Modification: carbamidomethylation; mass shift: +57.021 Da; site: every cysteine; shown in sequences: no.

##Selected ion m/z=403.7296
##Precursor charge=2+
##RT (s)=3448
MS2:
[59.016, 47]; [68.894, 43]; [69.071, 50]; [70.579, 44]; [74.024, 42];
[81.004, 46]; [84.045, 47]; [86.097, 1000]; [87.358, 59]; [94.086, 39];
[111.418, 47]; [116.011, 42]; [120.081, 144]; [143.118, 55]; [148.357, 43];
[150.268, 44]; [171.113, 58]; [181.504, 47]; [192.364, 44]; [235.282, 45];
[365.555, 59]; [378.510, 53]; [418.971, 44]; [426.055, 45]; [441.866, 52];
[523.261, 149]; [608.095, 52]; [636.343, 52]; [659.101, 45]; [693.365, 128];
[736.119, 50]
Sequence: IGLFNSR
Reliability: 90%
PTMs: none; Precursor error: +0.0 ppm; Explained intensity: 58%; Bond coverage: 3 of 6; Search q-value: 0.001; Species: Sparus aurata
Ions assigned: {"y(4)+": 523.261, "y(5)+": 636.343, "y(6)+": 693.365, "b(2)+": 171.113, "a(2)+": 143.118, "immonium L/I": 86.097, "immonium F": 120.081}

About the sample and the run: This sample is of Sparus aurata origin. Experimental condition: material: liver; trial: net handling; time: 45 days. The sample was digested using trypsin. The instrument used was Q Exactive.